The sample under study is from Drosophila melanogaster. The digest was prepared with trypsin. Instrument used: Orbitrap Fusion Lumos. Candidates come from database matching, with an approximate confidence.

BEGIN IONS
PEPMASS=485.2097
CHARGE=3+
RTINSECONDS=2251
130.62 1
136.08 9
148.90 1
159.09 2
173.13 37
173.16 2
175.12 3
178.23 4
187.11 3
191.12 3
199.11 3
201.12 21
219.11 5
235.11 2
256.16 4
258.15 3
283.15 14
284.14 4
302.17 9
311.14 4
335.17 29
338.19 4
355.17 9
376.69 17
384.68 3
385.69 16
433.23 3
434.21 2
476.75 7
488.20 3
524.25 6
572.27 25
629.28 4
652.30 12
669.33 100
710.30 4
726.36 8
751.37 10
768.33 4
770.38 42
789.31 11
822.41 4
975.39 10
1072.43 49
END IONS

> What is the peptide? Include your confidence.
FYAPWC(cam)GHC(cam)QK
Posterior probability: 0.99

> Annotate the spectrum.
136.08: imm(Y) | 159.09: imm(W) | 258.15: y2-NH3 | 283.15: a2 | 311.14: b2 | 488.20: y7++ | 572.27: y4 | 629.28: y5 | 789.31: y6 | 975.39: y7 | 1072.43: y8

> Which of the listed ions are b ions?
b2.

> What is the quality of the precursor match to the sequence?
We calculate m/z 485.2095, so the error is +0.4 ppm.

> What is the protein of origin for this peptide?
Thioredoxin domain-containing protein 5 homolog (prtp, Q9VYV3), residues 326 to 336.

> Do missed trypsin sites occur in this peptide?
None.